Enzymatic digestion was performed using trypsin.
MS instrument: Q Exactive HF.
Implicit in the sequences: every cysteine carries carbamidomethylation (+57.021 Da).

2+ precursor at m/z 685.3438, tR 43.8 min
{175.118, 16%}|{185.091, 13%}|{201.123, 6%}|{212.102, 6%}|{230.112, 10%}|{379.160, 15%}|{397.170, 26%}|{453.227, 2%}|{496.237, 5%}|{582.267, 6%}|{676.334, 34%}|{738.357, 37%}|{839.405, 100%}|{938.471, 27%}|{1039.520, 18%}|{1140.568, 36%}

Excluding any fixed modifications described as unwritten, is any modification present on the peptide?
No, nothing to report.

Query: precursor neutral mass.
1368.673 Da, the result of (m/z minus 1.00728) times 2.

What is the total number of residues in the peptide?
12 residues in total.

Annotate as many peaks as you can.
839.405 y7
738.357 y6
1140.568 y10
676.334 prec-18(2+)
938.471 y8
1039.520 y9
175.118 y1
230.112 b2
212.102 b2-18
201.123 internal TV
582.267 y4
453.227 y3

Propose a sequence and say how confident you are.
QTTTVTGVEMFR
Confidence: 99%